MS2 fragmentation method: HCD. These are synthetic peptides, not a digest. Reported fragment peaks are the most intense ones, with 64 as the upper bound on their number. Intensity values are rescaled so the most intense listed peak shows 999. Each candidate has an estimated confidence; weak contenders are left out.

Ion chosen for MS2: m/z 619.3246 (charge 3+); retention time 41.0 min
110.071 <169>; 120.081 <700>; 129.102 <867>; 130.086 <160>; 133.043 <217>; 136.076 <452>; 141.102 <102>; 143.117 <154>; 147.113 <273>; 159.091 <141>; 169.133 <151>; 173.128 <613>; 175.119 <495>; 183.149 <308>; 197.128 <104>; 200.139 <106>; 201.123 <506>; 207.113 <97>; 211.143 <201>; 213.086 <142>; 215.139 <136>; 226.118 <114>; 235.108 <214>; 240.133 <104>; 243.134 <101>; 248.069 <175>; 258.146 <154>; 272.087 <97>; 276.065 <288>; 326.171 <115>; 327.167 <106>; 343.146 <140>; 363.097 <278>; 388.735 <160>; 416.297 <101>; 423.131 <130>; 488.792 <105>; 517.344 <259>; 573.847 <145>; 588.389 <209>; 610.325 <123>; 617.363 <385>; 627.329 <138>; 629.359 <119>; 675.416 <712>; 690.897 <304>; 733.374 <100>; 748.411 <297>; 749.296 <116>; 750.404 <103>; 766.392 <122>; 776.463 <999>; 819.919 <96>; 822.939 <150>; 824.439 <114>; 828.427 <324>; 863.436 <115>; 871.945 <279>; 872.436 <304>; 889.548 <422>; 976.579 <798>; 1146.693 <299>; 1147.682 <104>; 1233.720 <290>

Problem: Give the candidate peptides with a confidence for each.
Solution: LSC(cam)DFSGLSLTSATLKR
Conf.: confident

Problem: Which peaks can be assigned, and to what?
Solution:
* 776.463 = y7
* 976.579 = y9
* 675.416 = y6
* 120.081 = Imm-F
* 173.128 = a2
* 201.123 = b2
* 175.119 = y1
* 889.548 = y8
* 617.363 = y12++
* 828.427 = y15++
* 690.897 = y13++
* 1146.693 = y11
* 748.411 = y14++
* 1233.720 = y12
* 276.065 = internal C(cam)D
* 871.945 = y16++
* 363.097 = internal SC(cam)D
* 517.344 = y4
* 133.043 = Imm-C(cam)
* 235.108 = internal FS
* 588.389 = y5
* 248.069 = internal SC(cam)
* 388.735 = y7++
* 258.146 = internal SGL
* 573.847 = y11++
* 343.146 = b3-H2O
* 215.139 = internal LT
* 423.131 = internal C(cam)DF
* 749.296 = b7-H2O
* 863.436 = y16-NH3++
* 200.139 = y3-NH3++
* 488.792 = y9++
* 240.133 = internal SGL-H2O
* 197.128 = internal LT-H2O
* 416.297 = y3
* 207.113 = internal FS-CO
* 819.919 = y15-NH3++

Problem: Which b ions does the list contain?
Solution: b2.

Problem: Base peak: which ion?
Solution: m/z 776.463 represents y7, namely the last 7 residues (TSATLKR), charge 1+.

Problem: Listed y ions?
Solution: y1, y3, y4, y5, y6, y7, y8, y9, y11, y12, y13, y14, y15 and y16.